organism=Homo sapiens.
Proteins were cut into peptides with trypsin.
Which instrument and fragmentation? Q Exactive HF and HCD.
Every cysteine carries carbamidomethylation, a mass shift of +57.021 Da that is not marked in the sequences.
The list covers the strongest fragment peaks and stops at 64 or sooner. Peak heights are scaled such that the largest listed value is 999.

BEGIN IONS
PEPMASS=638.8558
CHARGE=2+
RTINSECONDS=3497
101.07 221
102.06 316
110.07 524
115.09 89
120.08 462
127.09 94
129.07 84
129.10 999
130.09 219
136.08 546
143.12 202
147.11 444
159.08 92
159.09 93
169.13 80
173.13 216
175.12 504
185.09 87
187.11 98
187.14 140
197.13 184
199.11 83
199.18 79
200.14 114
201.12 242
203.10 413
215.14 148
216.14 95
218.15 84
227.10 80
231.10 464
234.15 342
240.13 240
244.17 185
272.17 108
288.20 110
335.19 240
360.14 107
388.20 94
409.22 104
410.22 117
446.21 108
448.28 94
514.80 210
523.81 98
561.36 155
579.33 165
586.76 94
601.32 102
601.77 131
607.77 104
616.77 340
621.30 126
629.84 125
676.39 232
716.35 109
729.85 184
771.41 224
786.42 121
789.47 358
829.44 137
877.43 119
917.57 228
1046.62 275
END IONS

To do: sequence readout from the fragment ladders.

Converting the precursor at m/z 638.8558 (2+) to neutral mass gives 1275.697 Da.

Stepping through the y ions from the C-terminus, beginning from water plus a proton (19.018):
y1 147.11: +128.09 = K
y2 234.15: +87.04 = S
y3 335.19: +101.04 = T
y4 448.28: +113.09 = L/I
y5 561.36: +113.08 = L/I
y6 676.39: +115.03 = D
y7 789.47: +113.08 = L/I
y8 917.57: +128.10 = K
y9 1046.62: +129.05 = E
From the last y ion up to MH+: 230.08 = a mass that would fit E + T

Stepping through the b ions from the N-terminus, beginning from a proton (1.007):
b2 231.10: +230.09 = a mass that would fit E + T, or M + V
b3 360.14: +129.04 = E
b5 601.32: +241.18 = a mass that would fit K + L/I
b6 716.35: +115.03 = D
b7 829.44: +113.09 = L/I

Sequence with mass gaps: [230.09]EKLDLLTSK. Read L as L or I.

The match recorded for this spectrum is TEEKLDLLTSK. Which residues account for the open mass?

230.09 = TE (calculated 230.090)
The peptide's calculated mass is 1275.692 Da.

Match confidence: 99%
Fragment assignments: {"y1": 147.11, "y2": 234.15, "y3": 335.19, "y4": 448.28, "y5": 561.36, "y6": 676.39, "y7": 789.47, "y8": 917.57, "y9": 1046.62, "y9++": 523.81, "b2": 231.10, "b3": 360.14, "b5": 601.32, "b6": 716.35, "b7": 829.44, "y1-H2O": 129.10, "y1-NH3": 130.09, "y2-H2O": 216.14, "y9-H2O++": 514.80, "y10-H2O++": 579.33, "a2": 203.10, "prec-H2O++": 629.84, "immonium E": 102.06}